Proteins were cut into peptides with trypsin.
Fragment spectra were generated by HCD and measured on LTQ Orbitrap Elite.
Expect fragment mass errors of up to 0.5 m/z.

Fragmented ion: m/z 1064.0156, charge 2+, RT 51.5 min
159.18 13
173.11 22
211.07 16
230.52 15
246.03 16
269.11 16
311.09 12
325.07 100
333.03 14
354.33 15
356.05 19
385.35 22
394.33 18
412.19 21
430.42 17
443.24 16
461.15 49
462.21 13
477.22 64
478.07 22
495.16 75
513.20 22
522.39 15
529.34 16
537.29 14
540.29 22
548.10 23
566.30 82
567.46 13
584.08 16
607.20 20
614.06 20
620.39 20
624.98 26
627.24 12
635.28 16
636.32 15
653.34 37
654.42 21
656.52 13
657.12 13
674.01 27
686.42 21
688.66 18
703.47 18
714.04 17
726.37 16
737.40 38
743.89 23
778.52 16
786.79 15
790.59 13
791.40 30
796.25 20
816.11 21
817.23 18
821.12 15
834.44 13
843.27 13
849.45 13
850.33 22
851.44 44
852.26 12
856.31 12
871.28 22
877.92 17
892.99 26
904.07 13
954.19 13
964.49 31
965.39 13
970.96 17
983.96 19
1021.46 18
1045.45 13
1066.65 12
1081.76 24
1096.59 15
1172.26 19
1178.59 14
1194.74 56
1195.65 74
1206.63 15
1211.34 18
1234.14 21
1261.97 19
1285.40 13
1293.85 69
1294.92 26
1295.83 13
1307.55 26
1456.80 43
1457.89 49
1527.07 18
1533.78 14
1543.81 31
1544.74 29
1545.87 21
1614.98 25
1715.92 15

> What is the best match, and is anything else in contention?
(pyro)-QVNSTASYVETLNEFNSLK, 0.99

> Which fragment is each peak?
b3 (325.07) | b6-18 (566.30) | b5-18 (495.16) | y11 (1293.85) | y10 (1194.74) | y4 (461.15) | y7 (851.44) | y12 (1456.80) | y6 (737.40) | b7-18 (653.34) | y8 (964.49) | y13 (1543.81) | y13 isotope (1544.74) | y11 isotope (1294.92) | y14 (1614.98) | b5 (513.20) | b4 (412.19) | b4-18 (394.33) | y4-18 (443.24) | b2 (211.07) | y15 (1715.92) | y4 isotope (462.21) | b8 (834.44) | b10-17 (1045.45) | y8 isotope (965.39) | b6-18 isotope (567.46) | y7 isotope (852.26)

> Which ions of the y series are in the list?
y4, y6, y7, y8, y10, y11, y12, y13, y14 and y15.

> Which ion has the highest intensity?
At m/z 325.07 the ion is b3, which denotes the first 3 residues (QVN), charge 1+.